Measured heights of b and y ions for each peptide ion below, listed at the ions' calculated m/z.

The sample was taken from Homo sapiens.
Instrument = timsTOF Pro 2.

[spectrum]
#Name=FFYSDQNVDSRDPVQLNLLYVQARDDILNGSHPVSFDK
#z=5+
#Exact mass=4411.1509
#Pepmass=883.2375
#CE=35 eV
295.144	1000 <b(2)>
415.214	654 <y(7)(2+)>
458.207	846 <b(3)>
487.241	833 <y(9)(2+)>
496.240	667 <y(4)>
660.266	641 <b(5)>
692.361	397 <y(6)>
835.876	711 <b(14)(2+)>
850.424	596 <y(15)(2+)>
885.942	968 <y(16)(2+)>
902.368	263 <b(7)>
973.474	436 <y(9)>
1001.436	417 <b(8)>
1013.469	429 <b(17)(2+)>
1116.463	346 <b(9)>
1492.730	436 <b(25)(2+)>

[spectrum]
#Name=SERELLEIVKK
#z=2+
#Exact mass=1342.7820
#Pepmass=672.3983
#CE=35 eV
275.208	778 <y(2)>
373.183	444 <b(3)>
374.276	327 <y(3)>
487.360	745 <y(4)>
502.226	327 <b(4)>
616.403	59 <y(5)>
728.394	412 <b(6)>
729.487	510 <y(6)>
842.571	471 <y(7)>
857.436	373 <b(7)>
970.520	595 <b(8)>
971.614	458 <y(8)>
1069.589	1000 <b(9)>
1197.684	294 <b(10)>

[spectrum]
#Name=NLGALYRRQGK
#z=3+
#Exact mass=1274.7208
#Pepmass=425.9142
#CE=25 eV
404.233	434 <y(6)(2+)>
460.775	529 <y(7)(2+)>
488.294	126 <y(4)>
496.293	198 <y(8)(2+)>
524.804	1000 <y(9)(2+)>
536.804	193 <b(9)(2+)>
581.346	473 <y(10)(2+)>

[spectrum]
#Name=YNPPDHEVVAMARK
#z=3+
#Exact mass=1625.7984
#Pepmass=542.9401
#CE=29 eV
278.114	96 <b(2)>
374.251	78 <y(3)>
387.736	135 <y(7)(2+)>
472.219	195 <b(4)>
505.292	128 <y(4)>
520.787	263 <y(9)(2+)>
576.329	302 <y(5)>
578.301	195 <y(10)(2+)>
626.827	223 <y(11)(2+)>
662.803	42 <b(12)(2+)>
675.353	1000 <y(12)(2+)>
675.397	203 <y(6)>
732.375	200 <y(13)(2+)>
774.465	260 <y(7)>
903.508	113 <y(8)>
952.416	110 <b(8)>
1040.567	101 <y(9)>
1155.594	107 <y(10)>

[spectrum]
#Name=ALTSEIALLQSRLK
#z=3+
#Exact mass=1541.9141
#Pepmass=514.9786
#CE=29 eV
260.197	86 <y(2)>
286.176	94 <b(3)>
316.198	131 <y(5)(2+)>
372.740	207 <y(6)(2+)>
416.298	97 <y(3)>
429.282	100 <y(7)(2+)>
464.801	145 <y(8)(2+)>
502.251	187 <b(5)>
503.330	162 <y(4)>
521.343	106 <y(9)(2+)>
585.864	219 <y(10)(2+)>
615.335	183 <b(6)>
629.380	426 <y(11)(2+)>
631.389	339 <y(5)>
642.370	27 <b(12)(2+)>
679.904	1000 <y(12)(2+)>
698.912	74 <b(13)(2+)>
736.446	140 <y(13)(2+)>
744.473	144 <y(6)>
857.557	386 <y(7)>
928.594	600 <y(8)>
1041.678	76 <y(9)>
1170.720	9 <y(10)>
1257.753	75 <y(11)>

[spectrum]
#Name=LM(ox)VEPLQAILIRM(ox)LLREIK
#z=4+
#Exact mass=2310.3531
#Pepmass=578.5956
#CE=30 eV
489.238	530 <b(4)>
586.291	497 <b(5)>
650.910	1000 <y(10)(2+)>
699.375	636 <b(6)>
707.452	636 <y(11)(2+)>
742.971	643 <y(12)(2+)>
807.000	967 <y(13)(2+)>
863.542	662 <y(14)(2+)>
898.470	689 <b(8)>
912.069	934 <y(15)(2+)>
976.590	629 <y(16)(2+)>

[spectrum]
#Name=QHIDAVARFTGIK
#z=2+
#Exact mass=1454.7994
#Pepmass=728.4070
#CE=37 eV
266.125	840 <b(2)>
379.209	877 <b(3)>
565.273	651 <b(5)>
721.436	349 <y(6)>
792.473	1000 <y(7)>
891.541	377 <y(8)>
962.578	924 <y(9)>
1139.596	557 <b(10)>
1190.689	802 <y(11)>
1196.617	349 <b(11)>
1309.701	349 <b(12)>

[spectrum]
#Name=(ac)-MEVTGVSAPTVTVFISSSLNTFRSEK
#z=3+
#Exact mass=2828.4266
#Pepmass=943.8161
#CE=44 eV
276.155	144 <y(2)>
303.101	1000 <b(2)>
402.169	642 <b(3)>
497.769	241 <y(8)(2+)>
503.217	389 <b(4)>
519.289	119 <y(4)>
560.238	255 <b(5)>
659.307	339 <b(6)>
666.357	114 <y(5)>
746.339	198 <b(7)>
758.394	91 <y(13)(2+)>
767.405	166 <y(6)>
807.928	135 <y(14)(2+)>
817.376	146 <b(8)>
858.452	193 <y(15)(2+)>
881.448	130 <y(7)>
907.986	151 <y(16)(2+)>
958.510	150 <y(17)(2+)>
994.532	137 <y(8)>
1007.036	440 <y(18)(2+)>
1042.555	300 <y(19)(2+)>
1081.564	135 <y(9)>
1086.071	658 <y(20)(2+)>
1135.605	153 <y(21)(2+)>
1164.116	857 <y(22)(2+)>
1168.596	59 <y(10)>
1214.640	435 <y(23)(2+)>
1255.628	139 <y(11)>
1264.174	164 <y(24)(2+)>
1368.712	182 <y(12)>
1515.780	102 <y(13)>
1614.849	55 <y(14)>

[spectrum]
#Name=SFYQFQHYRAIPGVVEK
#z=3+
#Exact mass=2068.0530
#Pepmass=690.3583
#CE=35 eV
235.108	246 <b(2)>
276.155	116 <y(2)>
371.229	203 <y(7)(2+)>
375.224	319 <y(3)>
398.171	229 <b(3)>
484.798	164 <y(9)(2+)>
526.230	198 <b(4)>
531.314	31 <y(5)>
566.330	246 <y(10)(2+)>
628.366	300 <y(6)>
629.294	302 <b(9)(2+)>
634.859	616 <y(11)(2+)>
664.812	200 <b(10)(2+)>
673.298	205 <b(5)>
698.888	237 <y(12)(2+)>
721.354	444 <b(11)(2+)>
741.451	147 <y(7)>
772.423	469 <y(13)(2+)>
798.391	186 <b(13)(2+)>
801.357	159 <b(6)>
836.452	498 <y(14)(2+)>
847.926	278 <b(14)(2+)>
897.460	196 <b(15)(2+)>
917.984	1000 <y(15)(2+)>
938.416	114 <b(7)>
991.518	167 <y(16)(2+)>
1131.652	179 <y(10)>
1268.711	53 <y(11)>
1441.701	46 <b(11)>

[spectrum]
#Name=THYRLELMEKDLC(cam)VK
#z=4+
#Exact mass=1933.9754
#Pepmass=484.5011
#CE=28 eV
381.713	890 <y(6)(2+)>
400.706	905 <b(6)(2+)>
402.177	590 <b(3)>
406.212	779 <y(3)>
519.296	748 <y(4)>
522.768	1000 <b(8)(2+)>
558.278	614 <b(4)>
634.323	827 <y(5)>
671.362	858 <b(5)>
689.359	512 <y(11)(2+)>
762.418	945 <y(6)>
765.393	748 <b(12)(2+)>
767.410	693 <y(12)(2+)>
800.405	402 <b(6)>
848.942	575 <y(13)(2+)>
891.460	449 <y(7)>
913.489	228 <b(7)>
1044.530	402 <b(8)>

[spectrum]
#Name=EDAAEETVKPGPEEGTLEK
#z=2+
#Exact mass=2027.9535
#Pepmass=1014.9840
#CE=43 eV
276.155	1000 <y(2)>
516.194	587 <b(5)>
645.236	868 <b(6)>
746.284	554 <b(7)>
1056.521	198 <y(10)>

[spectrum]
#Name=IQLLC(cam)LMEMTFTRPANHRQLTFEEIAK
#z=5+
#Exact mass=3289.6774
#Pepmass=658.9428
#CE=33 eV
218.150	370 <y(2)>
242.150	412 <b(2)>
331.234	363 <y(3)>
355.234	1000 <b(3)>
460.277	285 <y(4)>
468.318	447 <b(4)>
589.319	310 <y(5)>
628.349	317 <b(5)>
686.373	715 <y(11)(2+)>
736.388	289 <y(6)>
741.433	796 <b(6)>
872.473	292 <b(7)>
950.519	373 <y(8)>
956.013	218 <y(16)(2+)>
1001.516	106 <b(8)>
1029.010	349 <b(17)(2+)>
1078.578	423 <y(9)>
1080.071	317 <y(18)(2+)>
1107.061	246 <b(18)(2+)>
1132.556	70 <b(9)>
1210.113	416 <y(20)(2+)>
1234.679	39 <y(10)>
1275.633	39 <y(21)(2+)>